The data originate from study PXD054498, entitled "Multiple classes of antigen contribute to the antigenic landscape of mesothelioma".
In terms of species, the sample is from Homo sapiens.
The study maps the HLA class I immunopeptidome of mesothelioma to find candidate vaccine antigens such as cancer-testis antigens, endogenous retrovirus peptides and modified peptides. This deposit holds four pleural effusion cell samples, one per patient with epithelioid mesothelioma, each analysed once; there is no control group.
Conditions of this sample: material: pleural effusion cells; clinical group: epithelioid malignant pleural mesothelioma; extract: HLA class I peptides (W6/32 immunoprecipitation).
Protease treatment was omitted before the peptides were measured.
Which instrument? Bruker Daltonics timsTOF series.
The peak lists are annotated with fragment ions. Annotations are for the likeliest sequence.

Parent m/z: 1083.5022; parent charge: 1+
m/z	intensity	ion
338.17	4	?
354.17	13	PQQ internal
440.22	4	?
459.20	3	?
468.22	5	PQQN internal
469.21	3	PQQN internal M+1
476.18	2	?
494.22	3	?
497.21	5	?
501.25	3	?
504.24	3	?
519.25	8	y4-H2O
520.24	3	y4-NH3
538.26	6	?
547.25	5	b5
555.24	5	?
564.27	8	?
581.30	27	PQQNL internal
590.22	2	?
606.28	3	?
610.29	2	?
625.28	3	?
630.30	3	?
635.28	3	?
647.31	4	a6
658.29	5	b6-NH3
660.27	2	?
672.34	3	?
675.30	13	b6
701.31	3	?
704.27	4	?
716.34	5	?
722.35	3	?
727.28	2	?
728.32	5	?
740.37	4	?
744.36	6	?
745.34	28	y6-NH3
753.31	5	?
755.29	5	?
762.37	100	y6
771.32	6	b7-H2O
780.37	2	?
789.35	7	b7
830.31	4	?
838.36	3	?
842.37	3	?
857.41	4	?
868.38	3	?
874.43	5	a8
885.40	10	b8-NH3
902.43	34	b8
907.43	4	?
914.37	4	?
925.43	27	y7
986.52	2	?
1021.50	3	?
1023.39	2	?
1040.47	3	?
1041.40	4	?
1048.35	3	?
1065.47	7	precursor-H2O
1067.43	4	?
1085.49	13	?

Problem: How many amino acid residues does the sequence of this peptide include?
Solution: 9 residues in total.

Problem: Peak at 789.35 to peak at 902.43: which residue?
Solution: The residue mass of leucine or isoleucine (L/I) is 113.08, which matches the gap of 113.08.

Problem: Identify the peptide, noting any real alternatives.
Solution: {"SAYPQQNLY": "almost certain"}

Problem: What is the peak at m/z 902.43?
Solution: The signal at m/z 902.43 is annotated b8: the first 8 residues (SAYPQQNL), charge 1+.